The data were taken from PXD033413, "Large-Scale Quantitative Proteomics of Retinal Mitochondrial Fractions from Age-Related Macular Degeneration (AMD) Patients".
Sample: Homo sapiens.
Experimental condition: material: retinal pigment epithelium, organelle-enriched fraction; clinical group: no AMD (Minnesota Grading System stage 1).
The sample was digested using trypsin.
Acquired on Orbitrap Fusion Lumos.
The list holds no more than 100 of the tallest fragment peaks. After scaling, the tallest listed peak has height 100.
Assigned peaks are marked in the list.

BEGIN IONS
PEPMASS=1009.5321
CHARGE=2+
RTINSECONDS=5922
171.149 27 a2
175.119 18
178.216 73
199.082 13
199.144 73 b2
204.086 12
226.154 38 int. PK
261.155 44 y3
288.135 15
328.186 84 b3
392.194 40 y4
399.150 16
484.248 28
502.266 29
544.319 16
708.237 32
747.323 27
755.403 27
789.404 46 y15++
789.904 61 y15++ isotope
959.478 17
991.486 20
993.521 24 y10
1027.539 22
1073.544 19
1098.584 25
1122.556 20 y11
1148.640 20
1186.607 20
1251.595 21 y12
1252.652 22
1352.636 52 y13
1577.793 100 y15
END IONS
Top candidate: VVELPKTEEGLGFNIMGGK (confidence 0.99)
Formula: C90H148N22O28S
Share of listed intensity explained: 57%
Bonds covered: 9 of 18
Protein: Protein lin-7 homolog C (LIN7C, Q9NUP9)
Location: 93-111
Protein's organism: Homo sapiens
Observed mass: 2017.050 Da
Order taken from the database: P5-K6, G10-I15, G17-K19